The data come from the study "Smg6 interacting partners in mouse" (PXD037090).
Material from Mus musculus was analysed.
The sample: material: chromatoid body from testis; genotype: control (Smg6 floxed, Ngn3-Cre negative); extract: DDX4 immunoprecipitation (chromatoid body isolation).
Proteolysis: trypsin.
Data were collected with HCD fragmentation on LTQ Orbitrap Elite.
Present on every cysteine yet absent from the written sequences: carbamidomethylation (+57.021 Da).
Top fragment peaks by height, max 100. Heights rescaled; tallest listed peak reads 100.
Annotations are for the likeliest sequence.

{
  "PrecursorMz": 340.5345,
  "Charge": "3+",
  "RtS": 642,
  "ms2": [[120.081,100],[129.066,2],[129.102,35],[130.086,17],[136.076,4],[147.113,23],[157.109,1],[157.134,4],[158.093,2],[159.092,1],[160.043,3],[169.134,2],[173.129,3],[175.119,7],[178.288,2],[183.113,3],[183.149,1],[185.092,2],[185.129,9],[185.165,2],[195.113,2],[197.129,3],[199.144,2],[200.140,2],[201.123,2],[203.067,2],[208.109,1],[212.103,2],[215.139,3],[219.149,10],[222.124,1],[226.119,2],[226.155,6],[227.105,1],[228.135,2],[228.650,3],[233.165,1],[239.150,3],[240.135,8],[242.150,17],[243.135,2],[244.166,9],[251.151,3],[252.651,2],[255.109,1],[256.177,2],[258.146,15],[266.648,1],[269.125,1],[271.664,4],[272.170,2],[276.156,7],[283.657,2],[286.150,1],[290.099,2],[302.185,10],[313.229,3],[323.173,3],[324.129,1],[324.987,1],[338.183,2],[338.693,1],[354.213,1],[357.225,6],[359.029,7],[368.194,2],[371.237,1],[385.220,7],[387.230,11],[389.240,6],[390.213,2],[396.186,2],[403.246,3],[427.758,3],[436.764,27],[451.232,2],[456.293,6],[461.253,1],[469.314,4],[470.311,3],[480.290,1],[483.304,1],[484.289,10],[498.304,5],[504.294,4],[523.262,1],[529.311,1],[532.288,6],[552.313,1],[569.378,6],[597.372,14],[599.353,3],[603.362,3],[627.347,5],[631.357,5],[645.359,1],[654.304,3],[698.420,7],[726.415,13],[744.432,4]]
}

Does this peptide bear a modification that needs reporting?
No, nothing to report.

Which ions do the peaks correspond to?
147.113 y1, 276.156 y2, 389.240 y3, 387.230 y6^2, 436.764 y7^2, 403.246 b3, 532.288 b4, 266.648 b4^2, 631.357 b5, 129.102 y1-H2O, 130.086 y1-NH3, 258.146 y2-H2O, 427.758 y7-H2O^2, 219.149 a2, 504.294 a4, 603.362 a5, 215.139 internal-LE-CO, 243.135 internal-LE, 256.177 internal-VR, 286.150 internal-RE, 385.220 internal-VRE, 484.289 internal-VREV, 498.304 internal-REVL, 120.081 imm. F

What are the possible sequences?
FVREVLEK
P(correct): 99%

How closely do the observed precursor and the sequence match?
The expected m/z is 340.5343, making the error +0.5 ppm.

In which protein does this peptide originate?
Nuclear cap-binding protein subunit 1 (Ncbp1, Q3UYV9), residues 448 to 455.

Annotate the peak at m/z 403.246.
What appears at m/z 403.246 is b3, namely the first 3 residues (FVR), charge 1+.

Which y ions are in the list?
y1, y2, y3, y6 and y7.